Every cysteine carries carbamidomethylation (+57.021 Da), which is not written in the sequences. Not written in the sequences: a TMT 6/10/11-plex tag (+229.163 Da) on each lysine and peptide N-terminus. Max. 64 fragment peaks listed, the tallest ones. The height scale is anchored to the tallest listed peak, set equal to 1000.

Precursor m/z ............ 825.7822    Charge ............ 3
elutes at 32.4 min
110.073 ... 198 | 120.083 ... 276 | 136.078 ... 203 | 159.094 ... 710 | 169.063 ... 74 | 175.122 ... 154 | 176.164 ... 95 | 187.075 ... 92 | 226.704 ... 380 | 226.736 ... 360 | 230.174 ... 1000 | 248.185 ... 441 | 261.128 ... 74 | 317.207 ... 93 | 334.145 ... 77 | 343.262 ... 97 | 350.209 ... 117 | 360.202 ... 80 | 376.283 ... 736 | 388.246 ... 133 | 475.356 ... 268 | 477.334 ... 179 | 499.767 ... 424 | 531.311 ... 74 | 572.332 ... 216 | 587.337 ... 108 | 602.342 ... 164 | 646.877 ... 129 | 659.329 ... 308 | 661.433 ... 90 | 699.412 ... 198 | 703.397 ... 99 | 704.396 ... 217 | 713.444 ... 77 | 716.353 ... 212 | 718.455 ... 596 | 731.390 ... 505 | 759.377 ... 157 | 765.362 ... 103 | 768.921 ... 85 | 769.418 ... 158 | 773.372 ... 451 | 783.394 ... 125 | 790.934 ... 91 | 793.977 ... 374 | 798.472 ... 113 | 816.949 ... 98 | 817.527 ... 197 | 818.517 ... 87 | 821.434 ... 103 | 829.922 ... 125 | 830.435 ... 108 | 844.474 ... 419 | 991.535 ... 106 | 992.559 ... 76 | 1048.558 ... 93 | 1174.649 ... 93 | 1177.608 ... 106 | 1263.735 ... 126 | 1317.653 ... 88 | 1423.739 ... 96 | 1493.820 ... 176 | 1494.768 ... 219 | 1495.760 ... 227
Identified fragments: imm F (120.083), imm W (159.094), intact tag (230.174), b4^2+ (350.209), y1 (376.283), y2 (475.356), b7^2+ (499.767), b10^2+ (659.329), y3 (661.433), b4 (699.412), b11^2+ (716.353), y4 (718.455), b5-NH3 (769.418), b12^2+ (773.372), y5 (817.527), y5 isotope (818.517), b13^2+ (829.922), b13^2+ isotope (830.435), b10 (1317.653)
Proposed peptide: RPTDSPDFGDNNLVGWVK - 99%
PTMs: only the fixed ones; Calculated mass: 2474.2960 Da; Error: +11.6 ppm; Share of listed intensity explained: 46%; Bonds covered: 10 of 17; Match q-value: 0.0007; Observed mass: 2474.325 Da; Stretches of unproven order: R1-D4, S5-D7, F8-D10

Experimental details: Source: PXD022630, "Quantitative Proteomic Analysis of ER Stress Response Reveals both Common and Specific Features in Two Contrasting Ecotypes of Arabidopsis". Organism(s): Arabidopsis thaliana. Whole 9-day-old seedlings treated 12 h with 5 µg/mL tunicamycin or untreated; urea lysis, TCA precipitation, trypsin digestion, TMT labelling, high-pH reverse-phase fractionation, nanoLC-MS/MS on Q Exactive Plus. Recorded for this sample: material: whole seedlings. Enzyme used for proteolysis: trypsin. Fragmentation method: HCD.